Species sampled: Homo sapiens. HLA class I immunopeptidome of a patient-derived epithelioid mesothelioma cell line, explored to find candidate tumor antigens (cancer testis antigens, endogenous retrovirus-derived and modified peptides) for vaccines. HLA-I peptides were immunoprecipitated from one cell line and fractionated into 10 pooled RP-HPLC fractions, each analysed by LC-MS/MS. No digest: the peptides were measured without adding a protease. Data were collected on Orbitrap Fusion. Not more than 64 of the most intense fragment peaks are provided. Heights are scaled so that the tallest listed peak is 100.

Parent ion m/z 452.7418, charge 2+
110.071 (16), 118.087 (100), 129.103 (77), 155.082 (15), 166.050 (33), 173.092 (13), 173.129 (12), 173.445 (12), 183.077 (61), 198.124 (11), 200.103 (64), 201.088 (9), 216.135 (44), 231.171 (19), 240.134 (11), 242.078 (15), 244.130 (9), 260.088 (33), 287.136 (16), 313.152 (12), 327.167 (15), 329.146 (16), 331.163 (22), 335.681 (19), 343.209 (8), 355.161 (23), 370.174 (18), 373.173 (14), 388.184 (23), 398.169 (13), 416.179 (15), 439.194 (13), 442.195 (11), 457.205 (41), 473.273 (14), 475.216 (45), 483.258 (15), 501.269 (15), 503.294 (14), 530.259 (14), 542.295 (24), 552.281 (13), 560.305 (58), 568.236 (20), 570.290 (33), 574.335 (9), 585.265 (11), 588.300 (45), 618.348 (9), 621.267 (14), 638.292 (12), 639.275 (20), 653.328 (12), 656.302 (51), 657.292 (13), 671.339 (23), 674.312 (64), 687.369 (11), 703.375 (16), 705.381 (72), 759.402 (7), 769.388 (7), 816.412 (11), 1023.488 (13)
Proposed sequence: AQSKDGSIV
Estimated probability: 99%
Alternatives: none close
Modified residues: none | Formula: C37H65N11O15 | Calculated monoisotopic mass: 903.4662 Da | Share of listed intensity explained: 42% | Taxon: Homo sapiens | Order not fixed by the main ion series: A1-Q2, K4-D5, G6-S7
Annotation: y1 = 118.087 | y7 = 705.381 | b2 = 200.103 | b7 = 674.312 | b2-NH3 = 183.077 | b7-H2O = 656.302 | int(DGS) = 260.088 | int(SKDG) = 388.184 | int(SKD) = 331.163 | y2 = 231.171 | b7-NH3^2 = 329.146 | b3 = 287.136 | int(DGS-H2O) = 242.078 | int(DGSI) = 373.173 | b5 = 530.259 | b7-NH3 = 657.292 | int(SKD-H2O) = 313.152 | y8-NH3 = 816.412 | y7-H2O = 687.369 | y6 = 618.348 | b8-H2O = 769.388